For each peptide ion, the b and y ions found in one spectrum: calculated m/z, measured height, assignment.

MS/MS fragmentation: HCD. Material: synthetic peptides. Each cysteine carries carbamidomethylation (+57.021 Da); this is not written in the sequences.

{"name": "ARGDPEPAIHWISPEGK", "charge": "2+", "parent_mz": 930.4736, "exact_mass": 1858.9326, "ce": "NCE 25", "mz": [147.113, 204.134, 228.146, 333.177, 400.194, 430.230, 517.262, 522.765, 615.804, 626.289, 630.346, 672.346, 715.862, 794.379, 816.425, 828.910, 857.421, 907.463, 953.484, 1044.522, 1066.568, 1230.601, 1234.658, 1343.686, 1430.718, 1460.753], "height": [0.01, 0.05, 0.03, 0.01, 1.00, 0.32, 0.32, 0.04, 0.06, 0.13, 0.10, 0.03, 0.06, 0.03, 0.13, 0.12, 0.06, 0.16, 0.14, 0.12, 0.03, 0.06, 0.08, 0.17, 0.13, 0.41], "assignment": ["y1+", "y2+", "b2+", "y3+", "b4+", "y4+", "y5+", "b10++", "b11++", "b6+", "y6+", "b12++", "b13++", "b8+", "y7+", "b15++", "b16++", "b9+", "y8+", "b10+", "y9+", "b11+", "y11+", "b12+", "b13+", "y13+"]}

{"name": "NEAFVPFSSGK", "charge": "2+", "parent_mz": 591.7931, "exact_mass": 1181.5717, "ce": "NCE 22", "mz": [147.113, 204.134, 244.093, 291.166, 311.663, 315.130, 361.198, 378.198, 434.732, 462.198, 470.250, 525.267, 534.772, 561.267, 622.320, 658.320, 721.388, 805.388, 868.456, 892.420, 939.493, 979.452, 1068.536], "height": [0.01, 0.01, 0.96, 0.02, 0.01, 0.65, 0.01, 0.03, 0.01, 0.31, 0.01, 0.02, 0.02, 0.20, 1.00, 0.01, 0.46, 0.01, 0.68, 0.01, 0.87, 0.01, 0.01], "assignment": ["y1+", "y2+", "b2+", "y3+", "y6++", "b3+", "y7++", "y4+", "y8++", "b4+", "y9++", "y5+", "y10++", "b5+", "y6+", "b6+", "y7+", "b7+", "y8+", "b8+", "y9+", "b9+", "y10+"]}

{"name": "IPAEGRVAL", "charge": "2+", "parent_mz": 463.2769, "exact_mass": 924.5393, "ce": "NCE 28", "mz": [132.102, 211.144, 282.181, 302.207, 358.208, 362.211, 397.730, 406.735, 411.224, 458.309, 515.330, 644.373, 715.410, 723.415, 794.452, 812.462], "height": [0.01, 0.03, 0.01, 0.01, 0.01, 0.01, 0.02, 1.00, 0.01, 0.01, 0.05, 0.12, 0.25, 0.01, 0.01, 0.17], "assignment": ["y1+", "b2+", "b3+", "y3+", "y7++", "b7++", "b8++", "y8++", "b4+", "y4+", "y5+", "y6+", "y7+", "b7+", "b8+", "y8+"]}

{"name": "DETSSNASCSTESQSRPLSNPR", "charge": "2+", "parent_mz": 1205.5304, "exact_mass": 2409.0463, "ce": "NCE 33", "mz": [175.119, 245.077, 272.172, 386.215, 473.247, 683.383, 686.352, 705.269, 853.400, 888.918, 945.940, 989.456, 1032.972, 1083.496, 1141.607, 1148.017], "height": [0.08, 0.07, 0.22, 0.06, 0.06, 0.38, 0.04, 0.04, 0.05, 0.10, 0.06, 0.06, 0.06, 0.24, 0.05, 1.00], "assignment": ["y1+", "b2+", "y2+", "y3+", "y4+", "y6+", "y12++", "b7+", "y15++", "y16++", "y17++", "y18++", "y19++", "y20++", "y10+", "y21++"]}

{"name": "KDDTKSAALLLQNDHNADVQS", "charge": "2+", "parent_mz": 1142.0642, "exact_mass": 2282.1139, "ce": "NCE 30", "mz": [234.108, 244.129, 333.177, 359.156, 460.204, 519.241, 588.299, 633.284, 675.331, 746.368, 757.396, 770.343, 817.405, 825.926, 882.947, 885.370, 912.466, 918.466, 930.489, 962.990, 975.979, 999.413, 1020.503, 1025.514, 1043.573, 1078.017, 1089.543, 1127.471, 1156.657, 1240.555, 1284.716, 1353.639, 1398.759, 1466.723, 1513.786], "height": [0.07, 0.07, 0.03, 0.28, 0.11, 0.03, 0.50, 0.05, 0.08, 0.26, 0.02, 0.40, 0.35, 0.09, 0.28, 0.08, 0.08, 0.28, 0.54, 0.18, 1.00, 0.22, 0.14, 0.79, 0.53, 0.06, 0.91, 0.20, 0.34, 0.27, 0.09, 0.15, 0.03, 0.05, 0.07], "assignment": ["y2+", "b2+", "y3+", "b3+", "b4+", "y5+", "b5+", "y6+", "b6+", "b7+", "b14++", "y7+", "b8+", "b15++", "b16++", "y8+", "y17++", "b17++", "b9+", "y18++", "b18++", "y9+", "y19++", "b19++", "b10+", "y20++", "b20++", "y10+", "b11+", "y11+", "b12+", "y12+", "b13+", "y13+", "b14+"]}